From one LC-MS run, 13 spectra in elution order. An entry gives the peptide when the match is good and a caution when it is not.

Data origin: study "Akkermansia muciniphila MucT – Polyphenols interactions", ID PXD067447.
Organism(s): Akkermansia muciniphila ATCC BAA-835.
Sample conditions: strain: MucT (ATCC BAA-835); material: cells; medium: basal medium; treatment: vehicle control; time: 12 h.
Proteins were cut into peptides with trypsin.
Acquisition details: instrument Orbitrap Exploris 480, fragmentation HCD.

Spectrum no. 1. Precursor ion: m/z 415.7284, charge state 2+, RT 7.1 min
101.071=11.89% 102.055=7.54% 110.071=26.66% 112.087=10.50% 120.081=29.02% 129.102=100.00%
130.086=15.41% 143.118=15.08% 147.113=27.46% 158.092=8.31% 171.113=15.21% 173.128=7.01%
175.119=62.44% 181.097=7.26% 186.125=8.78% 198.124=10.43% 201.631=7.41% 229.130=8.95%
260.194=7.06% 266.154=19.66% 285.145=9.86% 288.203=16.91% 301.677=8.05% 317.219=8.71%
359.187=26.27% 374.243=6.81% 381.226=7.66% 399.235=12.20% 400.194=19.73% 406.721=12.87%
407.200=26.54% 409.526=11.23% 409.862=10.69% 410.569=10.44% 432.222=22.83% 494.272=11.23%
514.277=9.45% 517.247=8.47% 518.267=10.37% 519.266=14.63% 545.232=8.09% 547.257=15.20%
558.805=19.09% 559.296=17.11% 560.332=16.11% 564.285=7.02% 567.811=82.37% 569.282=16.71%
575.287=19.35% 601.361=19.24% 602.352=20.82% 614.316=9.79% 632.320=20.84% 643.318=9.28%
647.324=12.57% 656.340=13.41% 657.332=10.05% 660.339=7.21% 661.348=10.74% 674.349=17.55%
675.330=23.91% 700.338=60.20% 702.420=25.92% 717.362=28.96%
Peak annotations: 175.119 (y1+), 700.338 (y6-NH3+), 717.362 (y6+), 359.187 (y6++), 266.154 (y4++), 171.113 (b2+), 143.118 (a2+), 656.340 (b6+), 406.721 (precursor-H2O++), 112.087 (imm R-NH3), 514.277 (y4-NH3+), 643.318 (y5-NH3+), 158.092 (y1-NH3+), 102.055 (imm E), 660.339 (y5+)
Peptide: IGEEARR (50%)

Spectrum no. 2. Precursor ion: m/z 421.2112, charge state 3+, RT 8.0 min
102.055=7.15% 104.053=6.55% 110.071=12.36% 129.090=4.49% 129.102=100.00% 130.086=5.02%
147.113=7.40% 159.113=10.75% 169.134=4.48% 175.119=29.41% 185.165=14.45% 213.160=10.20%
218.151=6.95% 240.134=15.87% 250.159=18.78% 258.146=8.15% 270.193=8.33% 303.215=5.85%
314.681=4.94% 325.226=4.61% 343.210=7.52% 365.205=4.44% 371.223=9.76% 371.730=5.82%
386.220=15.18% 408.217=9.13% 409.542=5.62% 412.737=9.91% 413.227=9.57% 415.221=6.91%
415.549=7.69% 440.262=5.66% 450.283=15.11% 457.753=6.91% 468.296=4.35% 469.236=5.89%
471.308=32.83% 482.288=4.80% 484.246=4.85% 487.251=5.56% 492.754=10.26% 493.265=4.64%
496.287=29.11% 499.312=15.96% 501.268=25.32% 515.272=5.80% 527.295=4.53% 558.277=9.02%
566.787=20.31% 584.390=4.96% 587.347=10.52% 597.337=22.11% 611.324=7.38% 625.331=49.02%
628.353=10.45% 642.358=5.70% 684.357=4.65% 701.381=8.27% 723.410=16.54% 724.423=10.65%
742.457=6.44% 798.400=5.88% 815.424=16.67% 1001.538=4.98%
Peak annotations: none
Peptide: no reliable match
Several fragments fit a peptide of similar m/z: KSPSSPASSKPVSPPAR, charge 4, m/z 420.73; its peaks: 175.119 (y1+), 343.210 (y3+), 440.262 (y4+), 487.251 (b5+), 527.295 (y5+), 723.410 (y7+)

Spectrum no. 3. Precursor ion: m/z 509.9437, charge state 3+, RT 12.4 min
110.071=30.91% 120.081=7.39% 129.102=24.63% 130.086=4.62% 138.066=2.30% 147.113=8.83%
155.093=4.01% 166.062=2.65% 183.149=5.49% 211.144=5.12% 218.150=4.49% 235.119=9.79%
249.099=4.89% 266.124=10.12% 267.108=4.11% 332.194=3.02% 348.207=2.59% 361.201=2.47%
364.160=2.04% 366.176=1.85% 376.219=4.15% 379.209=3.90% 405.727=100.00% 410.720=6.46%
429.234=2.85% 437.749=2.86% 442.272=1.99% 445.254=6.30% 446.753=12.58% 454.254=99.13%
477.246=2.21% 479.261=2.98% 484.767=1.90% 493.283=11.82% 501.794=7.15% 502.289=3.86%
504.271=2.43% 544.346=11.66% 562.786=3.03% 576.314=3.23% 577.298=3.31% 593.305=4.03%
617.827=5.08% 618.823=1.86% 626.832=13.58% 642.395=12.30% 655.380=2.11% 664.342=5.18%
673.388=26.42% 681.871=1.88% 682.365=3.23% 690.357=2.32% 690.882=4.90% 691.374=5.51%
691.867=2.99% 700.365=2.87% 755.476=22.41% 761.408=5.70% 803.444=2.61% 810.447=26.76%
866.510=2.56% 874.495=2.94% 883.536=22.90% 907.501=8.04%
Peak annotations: none
Peptide: unknown
Several fragments fit a peptide of similar m/z: IPHEVLNAK, charge 2, m/z 510.80; its peaks: 147.113 (y1+), 211.144 (b2+), 218.150 (y2+), 332.194 (y3+), 477.246 (b4+), 544.346 (y5+), 576.314 (b5+), 673.388 (y6+), 803.444 (b7+), 810.447 (y7+), 907.501 (y8+)

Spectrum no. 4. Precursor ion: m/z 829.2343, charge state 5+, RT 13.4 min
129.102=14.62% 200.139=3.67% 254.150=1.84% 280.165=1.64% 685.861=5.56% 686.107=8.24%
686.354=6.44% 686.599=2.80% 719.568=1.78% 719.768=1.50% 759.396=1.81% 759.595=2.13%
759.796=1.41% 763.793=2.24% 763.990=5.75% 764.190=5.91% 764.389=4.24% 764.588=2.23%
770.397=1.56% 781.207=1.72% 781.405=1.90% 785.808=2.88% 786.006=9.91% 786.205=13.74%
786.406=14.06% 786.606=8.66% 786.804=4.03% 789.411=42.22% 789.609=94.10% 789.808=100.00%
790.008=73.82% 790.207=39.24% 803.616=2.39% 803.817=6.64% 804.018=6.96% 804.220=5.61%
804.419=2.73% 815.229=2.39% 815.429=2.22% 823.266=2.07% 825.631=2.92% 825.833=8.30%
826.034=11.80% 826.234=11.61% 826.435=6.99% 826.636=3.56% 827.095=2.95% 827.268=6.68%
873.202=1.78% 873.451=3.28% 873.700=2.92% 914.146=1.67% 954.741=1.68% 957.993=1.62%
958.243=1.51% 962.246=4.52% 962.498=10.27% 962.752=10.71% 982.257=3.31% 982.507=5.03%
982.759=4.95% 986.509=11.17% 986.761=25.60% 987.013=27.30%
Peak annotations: none
Peptide: no reliable match

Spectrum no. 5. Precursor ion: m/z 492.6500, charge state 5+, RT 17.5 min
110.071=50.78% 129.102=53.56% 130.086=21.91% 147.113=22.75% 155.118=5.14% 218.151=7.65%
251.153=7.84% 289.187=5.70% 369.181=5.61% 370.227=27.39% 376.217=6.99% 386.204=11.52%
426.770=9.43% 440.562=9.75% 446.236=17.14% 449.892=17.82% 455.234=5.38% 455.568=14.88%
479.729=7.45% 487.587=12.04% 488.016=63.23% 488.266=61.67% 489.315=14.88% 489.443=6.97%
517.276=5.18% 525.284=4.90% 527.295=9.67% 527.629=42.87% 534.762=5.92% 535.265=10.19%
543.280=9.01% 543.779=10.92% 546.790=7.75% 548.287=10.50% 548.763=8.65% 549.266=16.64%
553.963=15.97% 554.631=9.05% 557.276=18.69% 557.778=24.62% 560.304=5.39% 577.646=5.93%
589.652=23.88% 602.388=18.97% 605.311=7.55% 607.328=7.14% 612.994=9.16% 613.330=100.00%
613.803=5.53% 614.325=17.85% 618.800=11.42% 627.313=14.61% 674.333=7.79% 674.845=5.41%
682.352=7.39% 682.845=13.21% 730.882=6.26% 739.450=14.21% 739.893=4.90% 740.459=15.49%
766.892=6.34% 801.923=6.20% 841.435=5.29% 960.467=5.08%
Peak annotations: none
Peptide: unassigned
Several fragments fit a peptide of similar m/z: KAADGRDVYHIHIISAAK, charge 4, m/z 492.02; its peaks: 147.113 (y1+), 218.151 (y2+), 289.187 (y3+), 376.217 (y4+), 386.204 (b4+), 602.388 (y6+), 739.450 (y7+)

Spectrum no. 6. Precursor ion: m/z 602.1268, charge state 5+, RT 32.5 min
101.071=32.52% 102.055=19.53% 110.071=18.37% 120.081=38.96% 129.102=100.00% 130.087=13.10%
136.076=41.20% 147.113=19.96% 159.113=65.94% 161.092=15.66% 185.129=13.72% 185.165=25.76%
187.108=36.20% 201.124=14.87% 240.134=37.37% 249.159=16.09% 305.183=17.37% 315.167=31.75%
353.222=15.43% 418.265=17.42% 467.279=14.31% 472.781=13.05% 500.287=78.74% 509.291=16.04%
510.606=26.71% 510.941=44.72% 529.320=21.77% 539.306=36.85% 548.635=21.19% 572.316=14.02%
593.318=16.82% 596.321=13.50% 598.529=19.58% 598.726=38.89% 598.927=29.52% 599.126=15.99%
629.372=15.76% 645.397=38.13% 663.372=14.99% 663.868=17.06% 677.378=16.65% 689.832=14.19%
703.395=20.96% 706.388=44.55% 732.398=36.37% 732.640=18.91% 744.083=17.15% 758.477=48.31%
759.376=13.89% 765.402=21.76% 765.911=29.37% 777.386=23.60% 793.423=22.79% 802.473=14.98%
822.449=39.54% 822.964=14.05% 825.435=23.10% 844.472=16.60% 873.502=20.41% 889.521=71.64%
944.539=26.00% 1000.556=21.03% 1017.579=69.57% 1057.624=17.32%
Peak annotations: none
Peptide: unidentified

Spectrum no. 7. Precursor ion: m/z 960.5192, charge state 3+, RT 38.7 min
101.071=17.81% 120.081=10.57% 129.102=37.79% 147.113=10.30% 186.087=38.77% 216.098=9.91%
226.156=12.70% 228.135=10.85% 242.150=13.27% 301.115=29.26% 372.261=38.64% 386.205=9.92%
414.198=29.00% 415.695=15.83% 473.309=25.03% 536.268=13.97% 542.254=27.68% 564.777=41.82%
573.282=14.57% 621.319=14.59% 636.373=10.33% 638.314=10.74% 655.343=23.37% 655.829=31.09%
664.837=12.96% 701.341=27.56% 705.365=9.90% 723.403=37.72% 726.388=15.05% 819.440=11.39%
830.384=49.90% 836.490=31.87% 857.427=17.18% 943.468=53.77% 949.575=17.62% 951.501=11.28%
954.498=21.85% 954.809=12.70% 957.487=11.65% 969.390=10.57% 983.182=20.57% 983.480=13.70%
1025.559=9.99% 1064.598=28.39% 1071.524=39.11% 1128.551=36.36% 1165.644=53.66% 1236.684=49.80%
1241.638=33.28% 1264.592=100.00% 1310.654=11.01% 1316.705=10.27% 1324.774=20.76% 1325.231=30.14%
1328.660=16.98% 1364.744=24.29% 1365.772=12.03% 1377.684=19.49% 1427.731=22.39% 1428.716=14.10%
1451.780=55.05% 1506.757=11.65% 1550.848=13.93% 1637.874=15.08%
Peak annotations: none
Peptide: not identified
Several fragments fit a peptide of similar m/z: MRDVAQEIQGLSVSQATDILSYTPKK, charge 3, m/z 960.18; its peaks: 147.113 (y1+), 372.261 (y3+), 473.309 (y4+), 573.282 (b5+), 636.373 (y5+), 701.341 (b6+), 723.403 (y6+), 830.384 (b7+), 836.490 (y7+), 943.468 (b8+), 949.575 (y8+), 1064.598 (y9+), 1071.524 (b9+), 1128.551 (b10+), 1165.644 (y10+), 1236.684 (y11+), 1241.638 (b11+), 1328.660 (b12+), 1364.744 (y12+), 1427.731 (b13+), 1451.780 (y13+), 1550.848 (y14+), 1637.874 (y15+)

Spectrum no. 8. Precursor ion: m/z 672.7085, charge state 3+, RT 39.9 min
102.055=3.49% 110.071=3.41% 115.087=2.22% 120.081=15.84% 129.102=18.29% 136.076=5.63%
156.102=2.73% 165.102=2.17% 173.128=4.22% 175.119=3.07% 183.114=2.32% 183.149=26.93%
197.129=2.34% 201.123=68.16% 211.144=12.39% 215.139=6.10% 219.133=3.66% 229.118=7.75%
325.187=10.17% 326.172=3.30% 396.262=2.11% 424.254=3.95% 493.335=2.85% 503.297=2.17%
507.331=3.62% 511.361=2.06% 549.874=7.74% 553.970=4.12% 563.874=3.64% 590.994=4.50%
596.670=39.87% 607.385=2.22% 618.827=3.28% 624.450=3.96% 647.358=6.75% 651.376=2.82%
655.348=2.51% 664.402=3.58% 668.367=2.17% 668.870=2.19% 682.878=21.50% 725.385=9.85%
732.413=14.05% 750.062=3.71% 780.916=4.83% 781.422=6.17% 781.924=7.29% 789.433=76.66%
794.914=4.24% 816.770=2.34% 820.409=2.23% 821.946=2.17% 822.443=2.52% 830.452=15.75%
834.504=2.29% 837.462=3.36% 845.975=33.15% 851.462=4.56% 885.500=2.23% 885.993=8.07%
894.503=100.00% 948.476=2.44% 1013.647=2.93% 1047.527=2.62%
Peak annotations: 894.503 (y15++), 789.433 (y13++), 201.123 (a2+), 596.670 (y15+++), 845.975 (y14++), 183.149 (IP-CO internal), 682.878 (y11++), 129.102 (y1-H2O+), 732.413 (y12++), 211.144 (IP internal), 325.187 (PLN internal), 885.993 (y15-NH3++), 229.118 (b2+), 781.924 (y13-NH3++ iso2), 647.358 (y10++), 781.422 (y13-NH3++ iso1), 136.076 (imm Y), 780.916 (y13-NH3++), 424.254 (PLNV internal), 102.055 (imm E), 837.462 (y14-NH3++), 326.172 (b3+), 885.500 (y15-H2O++)
Peptide: DIPLNVAYAMLNRRLEK (90%)
Calculated mass: 2015.0986 Da
Source protein: Peptidase M16 domain protein (Amuc_0576, B2UPD6)
Position in protein: 284-300
Taxon: Akkermansia muciniphila

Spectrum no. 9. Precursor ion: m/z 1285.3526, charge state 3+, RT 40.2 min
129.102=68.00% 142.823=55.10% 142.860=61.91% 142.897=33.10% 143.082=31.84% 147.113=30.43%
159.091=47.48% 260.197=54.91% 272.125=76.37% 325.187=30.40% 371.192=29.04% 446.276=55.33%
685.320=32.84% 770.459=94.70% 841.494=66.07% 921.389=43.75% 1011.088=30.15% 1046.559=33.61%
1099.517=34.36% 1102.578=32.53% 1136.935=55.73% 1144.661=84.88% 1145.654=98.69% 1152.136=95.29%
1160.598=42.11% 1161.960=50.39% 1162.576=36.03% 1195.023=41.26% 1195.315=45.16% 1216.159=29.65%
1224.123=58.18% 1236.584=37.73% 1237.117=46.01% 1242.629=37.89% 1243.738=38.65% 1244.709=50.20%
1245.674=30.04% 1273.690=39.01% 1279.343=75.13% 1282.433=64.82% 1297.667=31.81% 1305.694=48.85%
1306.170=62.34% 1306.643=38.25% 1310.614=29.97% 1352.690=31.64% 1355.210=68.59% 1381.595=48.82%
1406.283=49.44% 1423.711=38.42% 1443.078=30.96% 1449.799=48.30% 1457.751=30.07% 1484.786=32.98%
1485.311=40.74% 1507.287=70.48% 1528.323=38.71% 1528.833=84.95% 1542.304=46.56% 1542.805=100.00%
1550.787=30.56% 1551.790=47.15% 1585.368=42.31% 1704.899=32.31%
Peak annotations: none
Peptide: not identified

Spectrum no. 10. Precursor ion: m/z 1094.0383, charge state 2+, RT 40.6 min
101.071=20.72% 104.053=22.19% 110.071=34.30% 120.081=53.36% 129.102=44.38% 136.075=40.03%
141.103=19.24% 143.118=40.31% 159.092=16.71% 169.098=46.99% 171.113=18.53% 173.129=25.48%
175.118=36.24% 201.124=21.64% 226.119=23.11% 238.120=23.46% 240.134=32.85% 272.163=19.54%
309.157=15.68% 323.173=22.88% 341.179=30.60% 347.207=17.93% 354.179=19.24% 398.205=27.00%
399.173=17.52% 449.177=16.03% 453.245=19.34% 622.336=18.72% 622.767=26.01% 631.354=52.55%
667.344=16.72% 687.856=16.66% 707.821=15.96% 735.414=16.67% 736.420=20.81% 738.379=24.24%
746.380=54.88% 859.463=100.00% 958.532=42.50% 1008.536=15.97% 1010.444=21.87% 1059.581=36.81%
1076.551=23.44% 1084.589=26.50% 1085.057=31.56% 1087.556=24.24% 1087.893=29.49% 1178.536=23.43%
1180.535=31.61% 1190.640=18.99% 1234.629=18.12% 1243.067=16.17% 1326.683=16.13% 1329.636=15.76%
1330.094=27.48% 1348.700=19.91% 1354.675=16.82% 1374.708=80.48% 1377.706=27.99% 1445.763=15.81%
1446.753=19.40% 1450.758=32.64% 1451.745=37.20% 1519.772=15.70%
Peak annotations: none
Peptide: no peptide assigned

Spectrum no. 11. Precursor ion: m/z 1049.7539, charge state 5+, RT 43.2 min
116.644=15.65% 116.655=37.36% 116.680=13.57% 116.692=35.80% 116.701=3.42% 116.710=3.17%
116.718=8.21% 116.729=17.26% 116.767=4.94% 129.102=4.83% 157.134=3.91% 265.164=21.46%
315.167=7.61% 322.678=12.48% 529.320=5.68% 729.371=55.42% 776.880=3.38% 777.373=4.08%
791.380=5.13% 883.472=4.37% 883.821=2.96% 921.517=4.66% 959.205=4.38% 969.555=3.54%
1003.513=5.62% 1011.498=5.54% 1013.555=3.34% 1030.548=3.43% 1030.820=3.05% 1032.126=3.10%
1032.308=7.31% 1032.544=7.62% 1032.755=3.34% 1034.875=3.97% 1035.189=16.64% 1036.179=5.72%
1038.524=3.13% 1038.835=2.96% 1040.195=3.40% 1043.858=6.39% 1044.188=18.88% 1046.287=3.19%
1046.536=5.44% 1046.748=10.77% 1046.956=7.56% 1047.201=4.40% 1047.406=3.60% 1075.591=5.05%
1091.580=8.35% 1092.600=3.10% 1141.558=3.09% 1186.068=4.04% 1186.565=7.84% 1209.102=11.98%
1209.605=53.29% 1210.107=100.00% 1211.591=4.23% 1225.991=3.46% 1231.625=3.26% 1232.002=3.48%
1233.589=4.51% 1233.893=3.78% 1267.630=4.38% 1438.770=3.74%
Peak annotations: none
Peptide: unknown

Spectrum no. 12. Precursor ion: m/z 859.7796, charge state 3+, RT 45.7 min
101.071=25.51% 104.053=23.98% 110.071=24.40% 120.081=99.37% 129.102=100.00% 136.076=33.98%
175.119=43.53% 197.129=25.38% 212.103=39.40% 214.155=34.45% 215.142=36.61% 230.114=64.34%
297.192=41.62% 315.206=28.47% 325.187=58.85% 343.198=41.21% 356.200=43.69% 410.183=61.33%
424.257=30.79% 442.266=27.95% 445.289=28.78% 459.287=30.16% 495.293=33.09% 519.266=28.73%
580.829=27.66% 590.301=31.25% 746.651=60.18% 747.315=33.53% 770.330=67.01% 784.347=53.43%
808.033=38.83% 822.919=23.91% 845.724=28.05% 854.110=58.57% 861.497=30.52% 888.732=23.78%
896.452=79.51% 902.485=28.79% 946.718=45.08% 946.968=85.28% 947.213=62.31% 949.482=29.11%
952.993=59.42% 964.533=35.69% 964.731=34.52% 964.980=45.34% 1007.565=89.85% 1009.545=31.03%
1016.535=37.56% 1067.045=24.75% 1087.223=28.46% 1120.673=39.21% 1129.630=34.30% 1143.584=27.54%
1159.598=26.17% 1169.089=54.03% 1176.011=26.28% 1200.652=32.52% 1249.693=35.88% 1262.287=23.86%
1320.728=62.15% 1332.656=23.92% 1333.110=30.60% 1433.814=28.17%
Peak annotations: none
Peptide: unassigned

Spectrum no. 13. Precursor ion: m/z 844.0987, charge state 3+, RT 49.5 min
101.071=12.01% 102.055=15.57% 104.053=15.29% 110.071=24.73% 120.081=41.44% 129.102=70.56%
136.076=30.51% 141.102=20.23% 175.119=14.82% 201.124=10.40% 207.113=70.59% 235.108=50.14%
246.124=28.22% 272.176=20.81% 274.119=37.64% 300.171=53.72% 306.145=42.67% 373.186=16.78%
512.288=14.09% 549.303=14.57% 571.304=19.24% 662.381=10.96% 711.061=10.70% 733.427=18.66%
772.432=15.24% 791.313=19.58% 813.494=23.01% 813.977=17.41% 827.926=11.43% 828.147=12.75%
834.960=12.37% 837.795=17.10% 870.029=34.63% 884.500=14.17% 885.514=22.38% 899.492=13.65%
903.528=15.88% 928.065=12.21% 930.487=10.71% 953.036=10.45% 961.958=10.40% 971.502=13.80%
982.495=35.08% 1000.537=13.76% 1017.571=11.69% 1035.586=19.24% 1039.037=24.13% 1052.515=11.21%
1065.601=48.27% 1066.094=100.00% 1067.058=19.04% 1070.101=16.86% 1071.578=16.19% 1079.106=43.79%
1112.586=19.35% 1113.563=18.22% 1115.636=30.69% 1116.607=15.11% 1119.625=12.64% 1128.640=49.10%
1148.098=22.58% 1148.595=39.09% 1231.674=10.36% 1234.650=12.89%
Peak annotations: none
Peptide: no confident match